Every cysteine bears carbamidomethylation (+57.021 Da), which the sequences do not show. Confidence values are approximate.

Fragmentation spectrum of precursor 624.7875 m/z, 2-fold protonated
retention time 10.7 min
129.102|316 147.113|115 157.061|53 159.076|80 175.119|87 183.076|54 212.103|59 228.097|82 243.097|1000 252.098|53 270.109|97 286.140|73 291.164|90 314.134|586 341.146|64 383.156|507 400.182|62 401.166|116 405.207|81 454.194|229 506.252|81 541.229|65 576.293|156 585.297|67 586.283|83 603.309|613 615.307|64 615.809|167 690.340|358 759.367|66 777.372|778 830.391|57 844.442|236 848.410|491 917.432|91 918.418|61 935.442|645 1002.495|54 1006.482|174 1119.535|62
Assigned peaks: 147.113 (y1), 291.164 (y3), 405.207 (y4), 506.252 (y5), 603.309 (y6), 690.340 (y7), 777.372 (y8), 848.410 (y9), 935.442 (y10), 1006.482 (y11), 243.097 (b2), 314.134 (b3), 401.166 (b4), 129.102 (y1-18), 585.297 (y6-18), 586.283 (y6-17), 759.367 (y8-18), 830.391 (y9-18), 917.432 (y10-18), 918.418 (y10-17), 383.156 (b4-18), 454.194 (b5-18), 541.229 (b6-18), 286.140 (a3), 159.076 (internal AS), 400.182 (internal SPTN)
Peptide call: [Acetyl]-AEASASSPTNSGK
Assignment confidence: 99%
Modifications: acetylation on the N-terminus
Calculated mass: 1247.5630 Da
Error: -2.0 ppm
Intensity explained: 84%
Backbone bonds with an ion: 10 of 12
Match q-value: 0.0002

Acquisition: Cleavage enzyme: trypsin. Which fragmentation method? HCD.